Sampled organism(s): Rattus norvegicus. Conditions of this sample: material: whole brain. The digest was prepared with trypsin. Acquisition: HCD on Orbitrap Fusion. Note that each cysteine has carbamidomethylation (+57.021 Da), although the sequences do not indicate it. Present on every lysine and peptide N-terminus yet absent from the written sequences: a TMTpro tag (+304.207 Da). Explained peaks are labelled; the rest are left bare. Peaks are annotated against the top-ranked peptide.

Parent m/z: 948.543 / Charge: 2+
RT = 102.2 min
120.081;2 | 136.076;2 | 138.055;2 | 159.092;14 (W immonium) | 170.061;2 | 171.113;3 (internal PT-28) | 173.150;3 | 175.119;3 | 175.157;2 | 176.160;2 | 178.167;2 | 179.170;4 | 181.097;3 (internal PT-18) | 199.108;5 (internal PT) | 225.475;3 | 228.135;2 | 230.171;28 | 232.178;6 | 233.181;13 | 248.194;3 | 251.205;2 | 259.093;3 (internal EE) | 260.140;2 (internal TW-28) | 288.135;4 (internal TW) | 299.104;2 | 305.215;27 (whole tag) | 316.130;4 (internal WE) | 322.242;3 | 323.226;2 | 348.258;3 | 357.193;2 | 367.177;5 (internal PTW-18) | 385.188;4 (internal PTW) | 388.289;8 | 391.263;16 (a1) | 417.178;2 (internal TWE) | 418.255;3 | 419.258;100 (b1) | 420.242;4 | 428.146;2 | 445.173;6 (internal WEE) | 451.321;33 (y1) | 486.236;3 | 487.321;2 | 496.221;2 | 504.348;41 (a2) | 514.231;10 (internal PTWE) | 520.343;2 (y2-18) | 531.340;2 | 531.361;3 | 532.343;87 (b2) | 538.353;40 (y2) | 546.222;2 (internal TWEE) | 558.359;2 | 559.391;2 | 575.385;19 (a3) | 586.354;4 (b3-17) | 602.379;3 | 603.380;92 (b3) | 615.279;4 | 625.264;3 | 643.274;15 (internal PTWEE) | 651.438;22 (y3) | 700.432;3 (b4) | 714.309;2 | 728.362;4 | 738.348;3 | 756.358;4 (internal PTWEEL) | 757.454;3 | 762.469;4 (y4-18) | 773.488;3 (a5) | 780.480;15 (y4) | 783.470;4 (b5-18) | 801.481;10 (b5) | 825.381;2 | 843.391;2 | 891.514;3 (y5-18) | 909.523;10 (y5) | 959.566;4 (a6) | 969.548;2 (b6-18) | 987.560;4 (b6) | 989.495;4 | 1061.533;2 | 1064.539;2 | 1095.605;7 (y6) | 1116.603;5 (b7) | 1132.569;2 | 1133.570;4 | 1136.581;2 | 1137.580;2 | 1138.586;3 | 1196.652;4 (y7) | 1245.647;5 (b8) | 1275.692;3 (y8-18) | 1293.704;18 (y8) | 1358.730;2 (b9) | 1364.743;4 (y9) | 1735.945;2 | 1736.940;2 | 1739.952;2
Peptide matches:
- NLAPTWEELSK (firm)
PTMs: only the fixed ones; Matched intensity: 80%; Measured neutral mass: 1895.071 Da; Order not fixed by the main ion series: none